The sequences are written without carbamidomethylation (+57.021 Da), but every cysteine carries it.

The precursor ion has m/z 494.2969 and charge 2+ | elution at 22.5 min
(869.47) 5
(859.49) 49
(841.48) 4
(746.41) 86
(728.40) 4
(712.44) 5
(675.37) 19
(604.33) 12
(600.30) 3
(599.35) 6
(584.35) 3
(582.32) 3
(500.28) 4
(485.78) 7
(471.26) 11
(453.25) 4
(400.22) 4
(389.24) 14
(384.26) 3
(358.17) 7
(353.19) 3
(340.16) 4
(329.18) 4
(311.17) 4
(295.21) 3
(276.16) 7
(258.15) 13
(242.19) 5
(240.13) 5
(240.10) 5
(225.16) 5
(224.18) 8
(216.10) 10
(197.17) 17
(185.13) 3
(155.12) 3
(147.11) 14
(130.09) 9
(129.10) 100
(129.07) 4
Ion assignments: 147.11 -> y1; 276.16 -> y2; 389.24 -> y3; 604.33 -> y5; 675.37 -> y6; 746.41 -> y7; 859.49 -> y8; 242.19 -> b2; 384.26 -> b4; 599.35 -> b6; 712.44 -> b7; 841.48 -> b8; 129.10 -> y1-H2O; 130.09 -> y1-NH3; 258.15 -> y2-H2O; 500.28 -> y4-NH3; 329.18 -> y6-H2O²⁺; 728.40 -> y7-H2O; 224.18 -> b2-H2O; 225.16 -> b2-NH3; 295.21 -> b3-H2O; 485.78 -> precursor-NH3²⁺; 185.13 -> int LA; 216.10 -> int SQ; 358.17 -> int AASQ; 400.22 -> int ASQI
Top candidate: KLAASQIEK, very strong
Modified residues: none | Molecular formula: C43H78N12O14 | Calculated mass: 986.5760 Da | Intensity explained: 84% | Bonds covered: 7 of 8 | Measured neutral mass: 986.579 Da | Stretches of unproven order: S5-Q6

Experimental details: Organism of origin: Homo sapiens. The digesting enzyme was trypsin. Dissociation method: HCD.